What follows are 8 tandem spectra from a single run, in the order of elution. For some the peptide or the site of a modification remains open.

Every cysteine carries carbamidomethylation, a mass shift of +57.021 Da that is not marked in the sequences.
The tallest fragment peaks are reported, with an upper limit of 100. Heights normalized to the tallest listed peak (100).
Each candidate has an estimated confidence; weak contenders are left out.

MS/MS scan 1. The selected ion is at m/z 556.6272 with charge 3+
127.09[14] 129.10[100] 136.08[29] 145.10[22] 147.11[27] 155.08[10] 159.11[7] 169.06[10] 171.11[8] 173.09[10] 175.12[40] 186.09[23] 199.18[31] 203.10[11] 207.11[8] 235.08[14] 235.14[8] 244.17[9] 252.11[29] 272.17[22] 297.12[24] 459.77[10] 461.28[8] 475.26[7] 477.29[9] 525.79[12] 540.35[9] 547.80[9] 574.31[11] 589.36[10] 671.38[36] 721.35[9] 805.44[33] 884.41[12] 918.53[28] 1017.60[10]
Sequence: ATEGQYVITDKKGEK picked at isotope +1 (0.99)
PTMs: none
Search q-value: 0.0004
Marked peaks: 129.10 y1-H2O; 805.44 y7; 136.08 imm Y; 918.53 y8; 147.11 y1; 145.10 a2; 155.08 b2-H2O; 459.77 y8²⁺; 173.09 b2; 1017.60 y9; 589.36 y5; 461.28 y4

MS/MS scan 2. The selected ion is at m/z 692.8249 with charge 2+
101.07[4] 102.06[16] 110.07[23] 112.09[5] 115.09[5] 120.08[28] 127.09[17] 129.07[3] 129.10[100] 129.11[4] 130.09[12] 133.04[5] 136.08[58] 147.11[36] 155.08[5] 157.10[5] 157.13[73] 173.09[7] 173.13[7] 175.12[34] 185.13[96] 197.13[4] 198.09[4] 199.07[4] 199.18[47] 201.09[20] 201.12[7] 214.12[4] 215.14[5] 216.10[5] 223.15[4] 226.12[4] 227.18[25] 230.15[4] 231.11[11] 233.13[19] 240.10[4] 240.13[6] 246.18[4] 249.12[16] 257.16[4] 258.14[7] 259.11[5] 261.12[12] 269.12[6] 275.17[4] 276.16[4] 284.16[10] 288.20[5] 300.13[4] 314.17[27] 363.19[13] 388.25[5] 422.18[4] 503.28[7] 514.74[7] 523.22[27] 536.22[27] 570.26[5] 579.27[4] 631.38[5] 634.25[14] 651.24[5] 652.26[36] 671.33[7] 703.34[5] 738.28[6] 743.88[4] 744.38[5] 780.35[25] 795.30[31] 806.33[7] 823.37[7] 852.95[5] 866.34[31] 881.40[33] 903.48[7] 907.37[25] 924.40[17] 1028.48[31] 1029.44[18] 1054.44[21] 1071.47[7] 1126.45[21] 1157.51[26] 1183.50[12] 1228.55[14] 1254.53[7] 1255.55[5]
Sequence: no reliable match

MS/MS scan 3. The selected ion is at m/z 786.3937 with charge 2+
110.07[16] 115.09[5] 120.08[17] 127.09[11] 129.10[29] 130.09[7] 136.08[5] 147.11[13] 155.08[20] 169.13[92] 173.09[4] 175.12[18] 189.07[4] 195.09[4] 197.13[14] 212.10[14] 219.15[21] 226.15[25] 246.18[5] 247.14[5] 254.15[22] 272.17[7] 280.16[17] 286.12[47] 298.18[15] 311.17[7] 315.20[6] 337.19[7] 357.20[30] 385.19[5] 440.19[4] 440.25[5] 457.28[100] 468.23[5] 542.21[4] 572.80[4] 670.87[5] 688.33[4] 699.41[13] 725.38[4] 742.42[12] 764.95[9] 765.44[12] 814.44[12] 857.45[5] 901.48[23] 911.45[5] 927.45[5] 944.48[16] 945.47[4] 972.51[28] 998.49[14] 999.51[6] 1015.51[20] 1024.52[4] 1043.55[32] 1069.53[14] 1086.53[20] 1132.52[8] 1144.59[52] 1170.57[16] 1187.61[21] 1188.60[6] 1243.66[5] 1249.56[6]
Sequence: MGPVTAASDNK[Carbamyl]PNVK (0.50); else [Carbamyl]-MGPVTAASDNKPNVK (0.25)
The doubt is over which residue is modified.
Marked peaks (best match): 457.28 y4; 286.12 b3; 357.20 a4; 129.10 y1-H2O; 254.15 internal GPV; 1187.61 y11; 1015.51 y9; 280.16 internal PVT-H2O; 1170.57 y11-NH3; 944.48 y8; 298.18 internal PVT; 998.49 y9-NH3; 1069.53 y10-NH3; 147.11 y1; 742.42 y6; 311.17 internal PNV; 130.09 y1-NH3; 857.45 y7; 468.23 b5-H2O; 927.45 y8-NH3; 440.25 y4-NH3; 246.18 y2; 385.19 b4; 725.38 y6-NH3; 189.07 b2

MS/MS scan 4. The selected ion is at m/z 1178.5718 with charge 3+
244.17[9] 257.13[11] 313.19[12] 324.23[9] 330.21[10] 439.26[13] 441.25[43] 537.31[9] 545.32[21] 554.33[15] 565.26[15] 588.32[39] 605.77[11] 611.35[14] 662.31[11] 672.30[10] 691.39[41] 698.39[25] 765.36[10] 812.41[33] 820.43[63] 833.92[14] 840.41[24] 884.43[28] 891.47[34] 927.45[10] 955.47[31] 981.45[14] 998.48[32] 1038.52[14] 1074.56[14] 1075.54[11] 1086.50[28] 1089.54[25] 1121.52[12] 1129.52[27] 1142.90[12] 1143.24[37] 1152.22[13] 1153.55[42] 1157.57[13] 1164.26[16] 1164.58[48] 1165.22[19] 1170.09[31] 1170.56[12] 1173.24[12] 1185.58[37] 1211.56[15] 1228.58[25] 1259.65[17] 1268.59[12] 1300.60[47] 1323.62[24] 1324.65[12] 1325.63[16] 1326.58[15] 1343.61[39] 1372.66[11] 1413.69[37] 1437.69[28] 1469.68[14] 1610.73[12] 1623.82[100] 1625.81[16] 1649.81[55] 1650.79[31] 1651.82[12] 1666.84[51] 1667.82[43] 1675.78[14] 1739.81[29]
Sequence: LAQQLHEAM[Oxidation]DGLGTEEKPIIDVMASHDNK[Carbamyl]QR (0.90)
PTMs: oxidation on M9 and carbamylation on K29
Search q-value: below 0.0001
Marked peaks: 820.43 b7; 1649.81 y14-NH3; 1666.84 y14; 441.25 b4; 1153.55 b10; 691.39 b6; 588.32 y4; 1343.61 y11; 891.47 b8; 998.48 y8; 1739.81 b16; 1129.52 y9; 1228.58 y10; 1323.62 b12; 840.41 y6; 1211.56 y10-NH3; 1326.58 y11-NH3; 554.33 b5; 565.26 y9²⁺; 1038.52 b9; 833.92 y14²⁺; 981.45 y8-NH3; 439.26 internal PIID; 1610.73 b15; 313.19 b3; 605.77 b11²⁺; 257.13 internal QQ; 662.31 b12²⁺; 672.30 y11²⁺; 927.45 y7; 324.23 internal PII; 537.31 b5-NH3

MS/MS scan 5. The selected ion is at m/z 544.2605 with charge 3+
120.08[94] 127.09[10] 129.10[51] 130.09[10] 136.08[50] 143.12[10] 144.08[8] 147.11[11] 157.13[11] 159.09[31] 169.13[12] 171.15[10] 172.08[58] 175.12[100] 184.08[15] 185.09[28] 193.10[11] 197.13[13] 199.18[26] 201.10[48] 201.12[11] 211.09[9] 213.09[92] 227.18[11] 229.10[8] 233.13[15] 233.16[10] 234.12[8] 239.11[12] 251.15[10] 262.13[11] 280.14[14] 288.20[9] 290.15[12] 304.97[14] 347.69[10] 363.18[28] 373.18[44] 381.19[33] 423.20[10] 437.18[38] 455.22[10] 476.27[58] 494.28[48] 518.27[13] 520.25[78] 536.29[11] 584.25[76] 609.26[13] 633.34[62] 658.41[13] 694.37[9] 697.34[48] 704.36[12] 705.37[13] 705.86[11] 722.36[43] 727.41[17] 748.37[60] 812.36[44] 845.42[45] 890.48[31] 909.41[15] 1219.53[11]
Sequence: no reliable match

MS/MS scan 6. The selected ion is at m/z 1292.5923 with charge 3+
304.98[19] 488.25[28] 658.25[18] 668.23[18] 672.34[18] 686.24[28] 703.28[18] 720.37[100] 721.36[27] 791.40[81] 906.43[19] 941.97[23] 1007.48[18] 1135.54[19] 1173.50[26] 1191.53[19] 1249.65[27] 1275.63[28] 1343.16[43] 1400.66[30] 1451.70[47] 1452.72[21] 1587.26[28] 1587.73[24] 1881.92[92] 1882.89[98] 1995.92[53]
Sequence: WDTEGNPLYN[Deamidated]PATSSFVNPAFDNTTKTDAPSNQKF (0.65); else WDTEGNPLYNPATSSFVNPAFDN[Deamidated]TTKTDAPSNQKF (0.20); else WDTEGNPLYNPATSSFVN[Deamidated]PAFDNTTKTDAPSNQKF (0.05)
Marked peaks (best match): 720.37 y6; 1881.92 y17; 791.40 y7; 1995.92 y18; 1451.70 y13; 1343.16 y25²⁺; 1400.66 y26²⁺; 488.25 internal NPLY; 686.24 b6-NH3; 1587.26 y29²⁺; 1173.50 b10-H2O; 906.43 y8; 703.28 b6; 1007.48 y9

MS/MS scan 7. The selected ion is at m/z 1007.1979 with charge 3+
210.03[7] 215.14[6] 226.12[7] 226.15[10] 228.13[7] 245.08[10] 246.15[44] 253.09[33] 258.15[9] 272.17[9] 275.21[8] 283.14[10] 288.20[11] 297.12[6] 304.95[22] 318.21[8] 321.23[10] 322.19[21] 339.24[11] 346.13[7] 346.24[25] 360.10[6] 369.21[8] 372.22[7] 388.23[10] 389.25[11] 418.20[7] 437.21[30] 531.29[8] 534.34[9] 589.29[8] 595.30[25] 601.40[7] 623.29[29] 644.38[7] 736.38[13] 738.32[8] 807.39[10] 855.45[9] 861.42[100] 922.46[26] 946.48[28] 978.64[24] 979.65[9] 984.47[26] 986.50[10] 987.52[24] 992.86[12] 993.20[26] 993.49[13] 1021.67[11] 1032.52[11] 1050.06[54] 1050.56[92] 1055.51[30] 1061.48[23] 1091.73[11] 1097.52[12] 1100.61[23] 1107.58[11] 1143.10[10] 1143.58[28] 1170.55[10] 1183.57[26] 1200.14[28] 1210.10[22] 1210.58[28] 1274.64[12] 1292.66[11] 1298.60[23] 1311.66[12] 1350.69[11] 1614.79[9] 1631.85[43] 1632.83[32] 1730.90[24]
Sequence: KPIQCLDEAQDEDETLLGHLLLVAK[Carbamyl]K (0.25)
Marked peaks: 1055.51 b9; 984.47 b8; 1183.57 b10; 1298.60 b11; 1210.10 b21²⁺; 1021.67 y9; 339.24 b3; 389.25 y3; 226.15 b2; 321.23 b3-H2O; 855.45 b7; 318.21 y2; 601.40 y5; 372.22 y3-NH3

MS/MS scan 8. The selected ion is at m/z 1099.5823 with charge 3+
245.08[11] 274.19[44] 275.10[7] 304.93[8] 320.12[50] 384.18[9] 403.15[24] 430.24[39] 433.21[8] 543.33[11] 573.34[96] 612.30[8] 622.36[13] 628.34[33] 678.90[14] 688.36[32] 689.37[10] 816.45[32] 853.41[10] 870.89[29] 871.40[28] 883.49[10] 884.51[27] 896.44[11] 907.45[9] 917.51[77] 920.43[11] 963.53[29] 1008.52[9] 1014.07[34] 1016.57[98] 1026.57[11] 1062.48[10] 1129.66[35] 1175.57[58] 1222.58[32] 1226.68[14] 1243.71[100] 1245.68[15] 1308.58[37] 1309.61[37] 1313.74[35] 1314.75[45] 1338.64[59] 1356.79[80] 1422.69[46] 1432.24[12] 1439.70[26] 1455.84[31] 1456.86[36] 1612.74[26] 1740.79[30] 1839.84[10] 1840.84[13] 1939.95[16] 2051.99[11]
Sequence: DGFISAAERDIYTGDEVVINIVTKDGIEVR picked at isotope +2 (0.90)
PTMs: none
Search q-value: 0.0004
Marked peaks: 1243.71 y11; 1016.57 y9; 573.34 y5; 1356.79 y12; 917.51 y8; 1338.64 b12; 1175.57 b11; 320.12 b3; 274.19 y2; 1456.86 y13 13C; 1129.66 y10; 688.36 y6; 816.45 y7; 1455.84 y13; 1740.79 b16; 870.89 b16²⁺; 1439.70 b13; 403.15 internal TGDE; 1226.68 y11-NH3; 678.90 y12²⁺; 622.36 y11²⁺; 1840.84 b17 13C; 245.08 internal DE; 2051.99 b19; 920.43 b17²⁺; 1839.84 b17; 1062.48 b10; 433.21 b4

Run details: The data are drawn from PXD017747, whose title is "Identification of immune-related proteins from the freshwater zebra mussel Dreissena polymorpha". Sample species: Dreissena polymorpha. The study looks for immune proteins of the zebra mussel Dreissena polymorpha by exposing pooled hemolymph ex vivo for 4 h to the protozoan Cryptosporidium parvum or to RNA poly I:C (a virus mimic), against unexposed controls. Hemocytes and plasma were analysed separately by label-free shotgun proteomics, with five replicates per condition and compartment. Proteolysis: trypsin. The peptides were measured on Q Exactive HF.